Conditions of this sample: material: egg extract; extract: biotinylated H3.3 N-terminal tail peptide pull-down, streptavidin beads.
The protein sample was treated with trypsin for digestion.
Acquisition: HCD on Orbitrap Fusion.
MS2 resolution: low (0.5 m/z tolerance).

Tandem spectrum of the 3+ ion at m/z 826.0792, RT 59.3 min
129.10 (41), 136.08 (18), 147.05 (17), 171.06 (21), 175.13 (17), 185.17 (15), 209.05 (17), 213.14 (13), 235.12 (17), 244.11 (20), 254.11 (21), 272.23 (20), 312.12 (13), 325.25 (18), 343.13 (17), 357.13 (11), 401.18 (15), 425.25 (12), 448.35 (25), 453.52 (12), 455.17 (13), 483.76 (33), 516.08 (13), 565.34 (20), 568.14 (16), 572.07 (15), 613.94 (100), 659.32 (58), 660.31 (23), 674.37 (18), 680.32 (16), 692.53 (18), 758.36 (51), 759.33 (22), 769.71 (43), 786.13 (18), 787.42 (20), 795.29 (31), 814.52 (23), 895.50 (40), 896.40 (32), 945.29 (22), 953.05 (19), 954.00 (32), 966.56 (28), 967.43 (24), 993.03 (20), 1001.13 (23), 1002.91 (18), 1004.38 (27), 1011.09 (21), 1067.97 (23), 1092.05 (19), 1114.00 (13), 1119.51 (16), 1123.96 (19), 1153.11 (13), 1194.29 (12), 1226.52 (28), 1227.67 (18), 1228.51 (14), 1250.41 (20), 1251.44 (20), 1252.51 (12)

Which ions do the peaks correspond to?
y1 +R = 175.13, y2 +H = 312.12, y3 +L = 425.25, y3++ = 213.14, y5 +SF = 659.32, y6 +V = 758.36, y7 +H = 895.50, y8 +A = 966.56, y8++ = 483.76, y9++ +Y = 565.34, y10 +P = 1226.52, y10++ = 613.94, y17++ = 1011.09, y18++ +L = 1067.97, y20+++ +TA = 769.71, b2 +GL = 171.06, b3 +T = 272.23, b4 +A = 343.13, b8 = 814.52, b12 = 1250.41, b18++ = 953.05, b3-H2O = 254.11, a3 = 244.11, y7++ or y11+++ = 448.35, b13++ or y17+++ = 674.37, Imm-Y = 136.08, y5 isotope = 660.31, y6 isotope = 759.33, y10 isotope = 1227.67, b12 isotope = 1251.44

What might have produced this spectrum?
GLTALDKDSFSDPYAHVSFLHR
Match confidence: 99%